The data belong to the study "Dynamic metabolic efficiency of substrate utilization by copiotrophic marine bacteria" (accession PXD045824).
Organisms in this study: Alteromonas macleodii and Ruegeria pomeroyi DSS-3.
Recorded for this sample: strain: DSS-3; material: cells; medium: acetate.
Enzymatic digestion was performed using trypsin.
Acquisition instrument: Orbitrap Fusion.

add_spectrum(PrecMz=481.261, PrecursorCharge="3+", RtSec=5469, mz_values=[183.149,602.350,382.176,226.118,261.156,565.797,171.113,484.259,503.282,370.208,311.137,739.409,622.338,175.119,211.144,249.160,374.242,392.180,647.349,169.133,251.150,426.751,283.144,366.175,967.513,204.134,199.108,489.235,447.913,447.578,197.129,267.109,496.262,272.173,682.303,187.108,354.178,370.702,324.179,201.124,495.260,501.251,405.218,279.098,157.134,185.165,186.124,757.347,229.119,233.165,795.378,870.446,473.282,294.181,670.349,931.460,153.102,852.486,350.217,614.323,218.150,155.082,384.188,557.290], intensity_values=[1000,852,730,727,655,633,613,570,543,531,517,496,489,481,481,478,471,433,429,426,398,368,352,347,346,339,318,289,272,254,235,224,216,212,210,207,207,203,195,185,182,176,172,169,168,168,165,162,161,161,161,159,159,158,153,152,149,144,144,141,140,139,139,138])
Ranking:
* TPLYDLHVELGGK [99%]
Formula: C66H104N16O20
Calculated mass: 1440.7613 Da
Backbone bonds with an ion: 11 of 12
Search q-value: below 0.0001
From protein: aminomethyltransferase (gcvT, Q5LLH0)
Residues: 8-20
Taxon: Ruegeria pomeroyi
Precursor neutral mass: 1440.761 Da
Order not fixed by the main ion series: G12-K13
Ions assigned:
y2 204.134
y3 261.156
y4 374.242
y5 503.282
y6 602.350
y7 739.409
y7^2 370.208
y8 852.486
y8^2 426.751
y9 967.513
y9^2 484.259
y10^2 565.797
y11^2 622.338
y12^3 447.578
b2 199.108
y2-H2O 186.124
y2-NH3 187.108
b3-H2O 294.181
a2 171.113
int(LHV) 350.217
int(DLH) 366.175
int(LYD) 392.180
int(PLYD) 489.235
y12^3 iso1 447.913